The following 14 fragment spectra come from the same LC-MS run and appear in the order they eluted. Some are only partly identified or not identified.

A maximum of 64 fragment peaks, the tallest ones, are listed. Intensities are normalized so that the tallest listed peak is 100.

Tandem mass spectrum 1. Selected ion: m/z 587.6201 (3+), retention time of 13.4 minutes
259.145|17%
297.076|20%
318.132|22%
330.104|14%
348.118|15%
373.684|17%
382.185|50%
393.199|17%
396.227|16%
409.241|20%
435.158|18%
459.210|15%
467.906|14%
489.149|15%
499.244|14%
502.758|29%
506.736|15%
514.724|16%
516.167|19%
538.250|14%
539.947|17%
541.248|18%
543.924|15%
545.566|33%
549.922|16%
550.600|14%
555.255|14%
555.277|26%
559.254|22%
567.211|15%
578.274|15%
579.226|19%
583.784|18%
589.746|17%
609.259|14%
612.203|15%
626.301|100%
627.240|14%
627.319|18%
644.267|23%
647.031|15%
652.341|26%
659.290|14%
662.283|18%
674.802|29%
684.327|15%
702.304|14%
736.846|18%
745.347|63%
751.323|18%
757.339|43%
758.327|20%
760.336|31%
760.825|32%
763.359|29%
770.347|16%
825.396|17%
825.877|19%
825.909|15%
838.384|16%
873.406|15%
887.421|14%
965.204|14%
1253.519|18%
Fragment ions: y11++ (502.76), y19+++ (555.28), b17++ (736.85), b7-NH3+ (626.30), b18-H2O++ (763.36)
Rank 1: PASRSGSGGGGGGFRSPAAK
Match confidence: unlikely, 30%

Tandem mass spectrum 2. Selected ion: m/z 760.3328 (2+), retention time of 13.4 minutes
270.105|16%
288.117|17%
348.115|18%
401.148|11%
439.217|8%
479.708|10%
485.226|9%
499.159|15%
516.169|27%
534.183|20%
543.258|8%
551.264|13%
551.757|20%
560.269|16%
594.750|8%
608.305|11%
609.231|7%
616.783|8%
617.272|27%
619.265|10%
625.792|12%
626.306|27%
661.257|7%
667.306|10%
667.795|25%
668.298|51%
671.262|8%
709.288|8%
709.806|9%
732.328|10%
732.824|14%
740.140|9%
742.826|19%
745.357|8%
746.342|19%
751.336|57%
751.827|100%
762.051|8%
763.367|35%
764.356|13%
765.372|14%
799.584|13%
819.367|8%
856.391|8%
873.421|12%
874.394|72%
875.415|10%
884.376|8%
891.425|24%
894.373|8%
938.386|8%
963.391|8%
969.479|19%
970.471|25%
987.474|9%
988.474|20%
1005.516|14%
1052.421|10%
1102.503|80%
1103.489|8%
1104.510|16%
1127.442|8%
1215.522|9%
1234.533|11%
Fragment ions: y6+ (626.31), y7+ (763.37), y8+ (891.43), y10++ (551.26), y11++ (616.78), y12++ (667.31), b3+ (288.12), b5+ (516.17), b8+ (894.37), y6-H2O+ (608.31), y7-H2O+ (745.36), y7-NH3+ (746.34), y8-H2O+ (873.42), y8-NH3+ (874.39), y9-NH3+ (987.47), y11-NH3+ (1215.52), b3-H2O+ (270.11), b4-H2O+ (401.15), parent-H2O++ (751.34), parent-NH3++ (751.83)
Rank 1: GETMD[-18.0106]LQHGSSFTK
Match confidence: unlikely, 35%

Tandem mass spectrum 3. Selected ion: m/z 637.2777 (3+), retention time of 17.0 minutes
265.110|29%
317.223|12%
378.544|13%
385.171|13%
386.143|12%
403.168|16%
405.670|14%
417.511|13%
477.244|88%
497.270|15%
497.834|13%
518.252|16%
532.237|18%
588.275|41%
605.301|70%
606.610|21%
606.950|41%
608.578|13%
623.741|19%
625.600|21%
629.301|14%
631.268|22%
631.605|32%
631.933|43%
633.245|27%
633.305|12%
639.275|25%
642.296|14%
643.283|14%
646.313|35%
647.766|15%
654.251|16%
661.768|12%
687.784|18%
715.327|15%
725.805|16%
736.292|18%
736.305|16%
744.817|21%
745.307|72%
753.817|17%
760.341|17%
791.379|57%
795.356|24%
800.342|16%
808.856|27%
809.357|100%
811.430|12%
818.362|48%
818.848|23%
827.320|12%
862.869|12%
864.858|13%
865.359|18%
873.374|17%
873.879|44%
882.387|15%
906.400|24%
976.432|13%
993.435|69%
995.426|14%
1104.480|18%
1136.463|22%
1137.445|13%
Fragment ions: nothing assigned
Rank 1: not identified

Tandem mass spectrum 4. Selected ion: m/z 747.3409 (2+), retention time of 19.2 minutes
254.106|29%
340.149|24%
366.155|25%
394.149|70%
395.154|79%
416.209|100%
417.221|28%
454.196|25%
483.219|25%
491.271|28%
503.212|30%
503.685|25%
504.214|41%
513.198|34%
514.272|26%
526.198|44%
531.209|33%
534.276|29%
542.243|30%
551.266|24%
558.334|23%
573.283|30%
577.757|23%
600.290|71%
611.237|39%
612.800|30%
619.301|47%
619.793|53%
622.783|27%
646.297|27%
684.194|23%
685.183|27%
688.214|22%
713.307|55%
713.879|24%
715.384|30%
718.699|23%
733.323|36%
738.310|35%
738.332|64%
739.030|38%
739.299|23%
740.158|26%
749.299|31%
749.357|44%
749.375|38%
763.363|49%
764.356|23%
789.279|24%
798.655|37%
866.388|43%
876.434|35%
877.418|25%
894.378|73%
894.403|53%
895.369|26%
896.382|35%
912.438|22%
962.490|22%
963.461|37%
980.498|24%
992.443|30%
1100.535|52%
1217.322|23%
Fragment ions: y6+ (600.29), y7+ (763.36), y8+ (876.43), y9+ (963.46), y10+ (1100.54), y11++ (619.30), b3+ (394.15), b4+ (531.21), b7+ (894.40), y10-NH3++ (542.24), b4-H2O+ (513.20), b6-H2O+ (713.31), a3+ (366.16), a4+ (503.21), a7+ (866.39), parent-H2O++ (738.33)
Rank 1: C[+39.9949]LHHSIYPPSGDK
Match confidence: likely, 75%

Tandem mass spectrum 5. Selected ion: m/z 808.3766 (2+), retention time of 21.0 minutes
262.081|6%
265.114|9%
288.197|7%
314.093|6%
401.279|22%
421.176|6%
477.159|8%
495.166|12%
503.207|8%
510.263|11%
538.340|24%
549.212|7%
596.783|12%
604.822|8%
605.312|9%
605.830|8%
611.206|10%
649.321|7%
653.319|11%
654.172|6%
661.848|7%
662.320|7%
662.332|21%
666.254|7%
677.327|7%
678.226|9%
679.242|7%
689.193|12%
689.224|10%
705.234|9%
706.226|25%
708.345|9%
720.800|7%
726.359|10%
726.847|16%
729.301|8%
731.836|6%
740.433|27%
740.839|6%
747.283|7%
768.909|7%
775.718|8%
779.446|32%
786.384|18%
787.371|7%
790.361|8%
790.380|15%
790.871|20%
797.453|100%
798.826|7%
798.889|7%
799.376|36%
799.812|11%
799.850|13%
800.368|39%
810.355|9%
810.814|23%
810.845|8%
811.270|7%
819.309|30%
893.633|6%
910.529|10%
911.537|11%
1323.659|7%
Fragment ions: y2+ (288.20), y3+ (401.28), y4+ (538.34), y6+ (740.43), y7+ (797.45), y8+ (910.53), y11++ (604.82), y12+ (1323.66), y12++ (662.33), y13++ (726.85), b4+ (495.17), b6+ (706.23), b7+ (819.31), y7-H2O+ (779.45), y12-H2O++ (653.32), b4-H2O+ (477.16), b6-NH3+ (689.19), a2+ (265.11), a6+ (678.23), parent-H2O++ (799.38), parent-NH3++ (799.85), y8+ isotope (911.54)
Rank 1: YEDSNN[-17.0265]LGTTHLLR
Match confidence: possible, 40%
Could also be: YEDSN[-17.0265]NLGTTHLLR, unlikely, 35%
The site of the modification is ambiguous.

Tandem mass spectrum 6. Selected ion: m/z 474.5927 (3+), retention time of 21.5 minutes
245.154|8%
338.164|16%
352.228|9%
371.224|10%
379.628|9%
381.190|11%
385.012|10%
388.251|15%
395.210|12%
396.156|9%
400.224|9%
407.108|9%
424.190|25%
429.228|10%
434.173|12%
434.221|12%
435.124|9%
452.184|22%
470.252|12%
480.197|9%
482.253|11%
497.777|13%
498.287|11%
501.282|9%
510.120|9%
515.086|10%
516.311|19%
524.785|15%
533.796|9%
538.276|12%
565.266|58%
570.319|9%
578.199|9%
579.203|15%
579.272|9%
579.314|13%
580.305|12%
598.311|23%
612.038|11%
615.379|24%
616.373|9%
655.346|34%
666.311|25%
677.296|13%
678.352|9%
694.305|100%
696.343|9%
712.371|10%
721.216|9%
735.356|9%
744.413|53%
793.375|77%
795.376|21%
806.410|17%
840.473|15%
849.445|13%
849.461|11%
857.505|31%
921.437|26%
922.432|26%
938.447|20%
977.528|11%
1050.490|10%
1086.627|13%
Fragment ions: y3+ (388.25), y4+ (516.31), y5+ (615.38), y6+ (744.41), y7+ (857.51), b5+ (565.27), b6+ (678.35), y3-NH3+ (371.22), y7-NH3+ (840.47), y8-NH3+ (977.53), y9-NH3++ (524.79), internal N[+0.9840]QAH (452.18)
Rank 1: LN[+0.9840]QAHLEVQQLK
Match confidence: likely, 65%
Could also be: LNQ[+0.9840]AHLEVQQLK, unlikely, 5%; LNQ[+0.9840]AHIEVQQLK, unlikely, 5%

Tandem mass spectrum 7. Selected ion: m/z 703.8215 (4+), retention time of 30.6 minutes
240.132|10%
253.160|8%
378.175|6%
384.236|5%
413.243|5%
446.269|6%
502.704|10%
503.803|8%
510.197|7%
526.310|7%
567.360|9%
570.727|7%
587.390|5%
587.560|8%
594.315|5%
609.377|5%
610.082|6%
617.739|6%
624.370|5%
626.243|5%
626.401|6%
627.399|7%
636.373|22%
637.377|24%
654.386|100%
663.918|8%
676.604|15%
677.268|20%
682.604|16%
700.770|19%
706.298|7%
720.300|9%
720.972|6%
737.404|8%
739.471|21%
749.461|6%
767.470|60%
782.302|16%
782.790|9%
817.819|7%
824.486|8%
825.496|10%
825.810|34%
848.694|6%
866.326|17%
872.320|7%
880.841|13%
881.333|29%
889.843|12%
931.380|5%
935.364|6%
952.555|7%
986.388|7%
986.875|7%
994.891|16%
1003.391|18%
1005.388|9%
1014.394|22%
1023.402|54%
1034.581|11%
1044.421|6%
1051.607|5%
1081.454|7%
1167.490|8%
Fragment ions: y6+ (706.30), y7+ (866.33), y8+ (1003.39), y9++ (570.73), y11++ (700.77), y12++ (782.30), y13++ (825.81), y14++ (881.33), y16++ (994.89), y17++ (1023.40), y17+++ (682.60), y18+++ (720.30), b5+ (567.36), b6+ (654.39), b7+ (767.47), b7++ (384.24), b8+ (824.49), b9+ (952.56), b10+ (1051.61), b10++ (526.31), y10-H2O++ (626.24), y14-H2O++ (872.32), y16-NH3++ (986.39), y17-H2O++ (1014.39), b2-NH3+ (253.16), b6-H2O+ (636.37), b7-H2O+ (749.46), b10-NH3+ (1034.58), a7+ (739.47)
Rank 1: IRPISSIGQVQ[-17.0265]SYMEHHC[+57.0215]NNSTDR
Match confidence: likely, 70%

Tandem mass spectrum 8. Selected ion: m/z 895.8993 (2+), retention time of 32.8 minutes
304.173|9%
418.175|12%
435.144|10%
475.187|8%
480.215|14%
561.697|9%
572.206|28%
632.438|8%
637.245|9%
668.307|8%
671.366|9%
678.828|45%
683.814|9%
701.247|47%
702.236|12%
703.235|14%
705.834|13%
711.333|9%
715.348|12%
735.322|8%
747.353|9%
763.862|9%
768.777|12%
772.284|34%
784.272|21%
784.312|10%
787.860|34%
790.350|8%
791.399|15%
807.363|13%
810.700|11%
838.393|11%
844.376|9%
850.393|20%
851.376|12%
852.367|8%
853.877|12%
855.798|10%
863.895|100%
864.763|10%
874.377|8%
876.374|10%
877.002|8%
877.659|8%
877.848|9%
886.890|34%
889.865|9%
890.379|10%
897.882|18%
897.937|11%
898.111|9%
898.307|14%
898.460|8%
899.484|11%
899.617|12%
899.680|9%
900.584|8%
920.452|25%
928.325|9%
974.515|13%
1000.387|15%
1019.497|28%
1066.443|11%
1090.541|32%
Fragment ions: y7+ (791.40), y10+ (1090.54), y12++ (678.83), y14++ (787.86), b4+ (435.14), b5+ (572.21), b6+ (701.25), b7+ (772.28), b9+ (1000.39), y3-NH3+ (418.18), y13-NH3++ (705.83), parent-CH4SO++ (863.90), parent-H2O++ (886.89)
Rank 1: SEM[+15.9949]AHEAVELTAAEMR
Match confidence: probable, 90%
Formula: C72H119N21O28S2 | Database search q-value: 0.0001 | Cleavage: one end was not made by the enzyme

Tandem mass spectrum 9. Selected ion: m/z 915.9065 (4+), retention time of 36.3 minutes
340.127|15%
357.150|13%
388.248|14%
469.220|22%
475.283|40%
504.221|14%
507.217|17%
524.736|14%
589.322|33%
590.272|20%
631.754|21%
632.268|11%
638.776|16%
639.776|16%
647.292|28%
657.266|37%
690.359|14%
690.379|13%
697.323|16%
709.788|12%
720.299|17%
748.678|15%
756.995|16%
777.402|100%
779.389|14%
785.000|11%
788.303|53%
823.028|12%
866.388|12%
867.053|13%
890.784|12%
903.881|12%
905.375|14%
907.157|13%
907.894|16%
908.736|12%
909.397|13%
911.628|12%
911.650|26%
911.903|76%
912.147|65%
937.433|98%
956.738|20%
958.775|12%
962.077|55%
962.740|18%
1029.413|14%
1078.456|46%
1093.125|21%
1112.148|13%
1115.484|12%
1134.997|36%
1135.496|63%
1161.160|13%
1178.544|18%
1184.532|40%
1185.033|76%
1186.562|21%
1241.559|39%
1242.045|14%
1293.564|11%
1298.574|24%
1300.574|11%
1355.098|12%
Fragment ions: nothing assigned
Rank 1: not identified

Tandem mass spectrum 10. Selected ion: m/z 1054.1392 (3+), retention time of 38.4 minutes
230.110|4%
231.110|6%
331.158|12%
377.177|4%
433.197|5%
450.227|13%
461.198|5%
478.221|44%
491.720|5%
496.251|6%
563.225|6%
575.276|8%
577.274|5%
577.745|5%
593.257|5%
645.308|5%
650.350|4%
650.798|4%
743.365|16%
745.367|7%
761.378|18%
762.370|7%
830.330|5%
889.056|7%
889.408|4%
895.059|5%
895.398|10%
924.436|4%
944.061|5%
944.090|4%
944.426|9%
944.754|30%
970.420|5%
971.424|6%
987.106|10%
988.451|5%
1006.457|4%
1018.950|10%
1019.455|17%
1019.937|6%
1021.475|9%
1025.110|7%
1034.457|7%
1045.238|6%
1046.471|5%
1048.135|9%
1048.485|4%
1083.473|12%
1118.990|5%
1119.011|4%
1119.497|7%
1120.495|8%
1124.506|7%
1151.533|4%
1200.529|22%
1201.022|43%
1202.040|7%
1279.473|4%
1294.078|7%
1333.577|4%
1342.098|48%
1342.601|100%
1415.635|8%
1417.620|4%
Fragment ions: y5+ (593.26), y9++ (491.72), y11++ (577.75), y19++ (970.42), y20++ (1018.95), y21++ (1083.47), y22++ (1119.01), y23++ (1200.53), y26++ (1342.10), y27++ (1415.64), y27+++ (944.09), b3+ (331.16), b4+ (478.22), b5+ (575.28), b7+ (761.38), b8+ (924.44), b10+ (1124.51), y23-H3PO4++ (1151.53), y26-NH3++ (1333.58), b4-NH3+ (461.20), b7-H2O+ (743.37), a4+ (450.23), parent-H3PO4+++ (1021.48), parent-H2O+++ (1048.14), parent-NH3+++ (1048.49), internal TQF (377.18), y27+++ isotope (944.43), y20++ isotope (1019.46), y23++ isotope (1201.02), y26++ isotope (1342.60)
Rank 1: TTQFPSVYAEPGAEQTEAVGDSSSKPAT[+79.9663]PK
Match confidence: possible, 50%
Could also be: TTQFPSVYAEPGAEQTEAVGDSSS[+79.9663]KPATPK, unlikely, 15%; TTQFPSVYAEPGAEQTEAVGDSS[+79.9663]SKPATPK, unlikely, 10%; TTQFPSVYAEPGAEQTEAVGDS[+79.9663]SSKPATPK, unlikely, 5%
The site of the modification is ambiguous.

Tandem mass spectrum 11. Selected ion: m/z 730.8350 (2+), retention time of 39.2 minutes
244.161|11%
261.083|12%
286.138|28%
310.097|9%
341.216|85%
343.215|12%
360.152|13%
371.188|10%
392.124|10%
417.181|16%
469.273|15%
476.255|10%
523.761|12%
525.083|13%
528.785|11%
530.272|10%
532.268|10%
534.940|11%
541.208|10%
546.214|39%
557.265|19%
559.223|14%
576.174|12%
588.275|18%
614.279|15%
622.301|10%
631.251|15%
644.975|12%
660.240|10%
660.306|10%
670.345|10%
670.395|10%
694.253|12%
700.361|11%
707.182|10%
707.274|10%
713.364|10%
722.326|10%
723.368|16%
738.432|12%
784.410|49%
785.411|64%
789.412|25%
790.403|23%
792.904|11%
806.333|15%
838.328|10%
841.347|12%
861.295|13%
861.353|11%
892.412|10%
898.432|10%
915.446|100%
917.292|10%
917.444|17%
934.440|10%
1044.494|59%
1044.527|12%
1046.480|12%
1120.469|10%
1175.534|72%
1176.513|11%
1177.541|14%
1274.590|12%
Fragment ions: y2+ (244.16), y3+ (341.22), y4+ (469.27), y7+ (784.41), y8+ (915.45), y9+ (1044.49), y10+ (1175.53), y10++ (588.28), y11+ (1274.59), b3+ (286.14), b4+ (417.18), b5+ (546.21), b10+ (1120.47), y8-NH3+ (898.43), b8-H2O+ (861.30), parent-NH3++ (722.33)
Rank 1: DAVMEMN[+0.9840]SIQPPK
Match confidence: probable, 90%
Formula: C61H101N15O22S2 | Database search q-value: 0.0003

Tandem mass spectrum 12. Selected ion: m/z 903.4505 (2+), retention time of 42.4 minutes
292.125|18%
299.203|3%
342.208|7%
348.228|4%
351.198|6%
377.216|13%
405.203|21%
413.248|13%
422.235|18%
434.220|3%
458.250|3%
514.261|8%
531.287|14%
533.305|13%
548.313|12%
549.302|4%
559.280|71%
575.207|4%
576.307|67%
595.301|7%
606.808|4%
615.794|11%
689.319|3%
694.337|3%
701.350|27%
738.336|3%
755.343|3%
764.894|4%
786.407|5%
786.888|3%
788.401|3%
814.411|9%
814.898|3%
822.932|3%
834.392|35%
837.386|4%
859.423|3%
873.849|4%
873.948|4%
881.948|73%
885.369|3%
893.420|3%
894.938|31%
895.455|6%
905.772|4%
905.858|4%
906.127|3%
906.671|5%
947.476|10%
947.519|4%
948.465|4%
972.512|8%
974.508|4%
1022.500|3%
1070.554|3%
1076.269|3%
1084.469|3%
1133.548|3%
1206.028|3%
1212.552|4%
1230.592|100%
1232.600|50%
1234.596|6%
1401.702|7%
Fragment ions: y7+ (834.39), y8+ (947.48), y10+ (1133.55), y11+ (1230.59), y11++ (615.79), y12+ (1401.70), y12++ (701.35), y14++ (786.41), b3+ (292.13), b4+ (405.20), b5+ (576.31), b8+ (859.42), b9+ (972.51), y4-H2O+ (458.25), y11-H2O++ (606.81), b5-NH3+ (559.28), a4+ (377.22), a5+ (548.31), parent-NH3++ (894.94), internal GLK[+43.0058] (342.21), internal AGLK[+43.0058] (413.25), internal PTC[+57.0215]ES (575.21), internal PGELPT (595.30)
Rank 1: YAGLK[+43.0058]PGELPTC[+57.0215]ESLK
Match confidence: possible, 40%

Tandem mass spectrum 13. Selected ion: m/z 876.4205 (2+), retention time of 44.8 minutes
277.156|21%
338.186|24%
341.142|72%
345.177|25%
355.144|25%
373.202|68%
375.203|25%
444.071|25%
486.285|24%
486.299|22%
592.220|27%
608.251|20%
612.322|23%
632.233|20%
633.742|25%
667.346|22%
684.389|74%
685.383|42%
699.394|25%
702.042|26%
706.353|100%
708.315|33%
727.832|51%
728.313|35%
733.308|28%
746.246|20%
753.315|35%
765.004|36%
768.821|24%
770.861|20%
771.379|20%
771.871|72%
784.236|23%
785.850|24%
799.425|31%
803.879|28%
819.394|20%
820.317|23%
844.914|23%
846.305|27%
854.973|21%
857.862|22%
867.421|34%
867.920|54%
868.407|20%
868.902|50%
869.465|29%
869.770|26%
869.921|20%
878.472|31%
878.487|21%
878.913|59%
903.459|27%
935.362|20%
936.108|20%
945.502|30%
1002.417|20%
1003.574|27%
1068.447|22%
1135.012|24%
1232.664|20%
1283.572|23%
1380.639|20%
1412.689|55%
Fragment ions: y3+ (373.20), y4+ (486.30), y6+ (684.39), y7+ (799.43), y12++ (706.35), y13++ (770.86), y14++ (819.39), b3+ (341.14), b6+ (753.32), b9+ (1068.45), parent-H2O++ (867.42), parent-NH3++ (867.92)
Rank 1: NPEPWETVDPTIPQ[+0.9840]K
Match confidence: likely, 75%

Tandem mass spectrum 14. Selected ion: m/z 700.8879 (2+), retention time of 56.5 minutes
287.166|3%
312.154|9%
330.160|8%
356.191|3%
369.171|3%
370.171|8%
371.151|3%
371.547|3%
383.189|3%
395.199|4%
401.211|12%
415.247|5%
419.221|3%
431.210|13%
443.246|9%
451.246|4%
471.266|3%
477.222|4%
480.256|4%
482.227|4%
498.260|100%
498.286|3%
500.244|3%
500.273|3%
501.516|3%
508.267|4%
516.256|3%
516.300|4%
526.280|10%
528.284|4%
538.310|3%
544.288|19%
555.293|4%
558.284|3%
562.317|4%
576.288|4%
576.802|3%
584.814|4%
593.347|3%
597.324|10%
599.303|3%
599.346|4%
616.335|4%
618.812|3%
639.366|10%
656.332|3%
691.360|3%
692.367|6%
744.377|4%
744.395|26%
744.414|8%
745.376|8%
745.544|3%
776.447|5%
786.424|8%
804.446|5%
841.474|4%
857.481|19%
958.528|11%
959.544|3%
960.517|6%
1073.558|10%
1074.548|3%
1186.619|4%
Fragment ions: y3+ (287.17), y4+ (401.21), y5+ (498.26), y6+ (597.32), y7+ (744.40), y8+ (857.48), y9+ (958.53), y10+ (1073.56), y11+ (1186.62), b4+ (443.25), b5+ (544.29), b7+ (804.45), y5-H2O+ (480.26), y10-H2O++ (528.28), y11-H2O++ (584.81), b5-H2O+ (526.28), b6-H2O+ (639.37), b7-H2O+ (786.42), a5+ (516.30), a7+ (776.45), parent-NH3++ (692.37), internal TLD-H2O (312.15), internal TLD (330.16), internal TLDT (431.21)
Rank 1: LTLDTIFVPNT[-18.0106]GK
Match confidence: probable, 85%
Formula: C65H105N15O19 | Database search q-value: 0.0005

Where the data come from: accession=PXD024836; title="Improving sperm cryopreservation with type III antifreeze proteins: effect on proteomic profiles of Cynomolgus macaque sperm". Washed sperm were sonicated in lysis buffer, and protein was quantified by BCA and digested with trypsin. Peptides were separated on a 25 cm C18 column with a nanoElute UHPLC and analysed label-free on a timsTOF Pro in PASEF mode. Conditions of this sample: organism: Macaca fascicularis; material: sperm. The proteins underwent trypsin digestion. Instrument of acquisition: timsTOF Pro.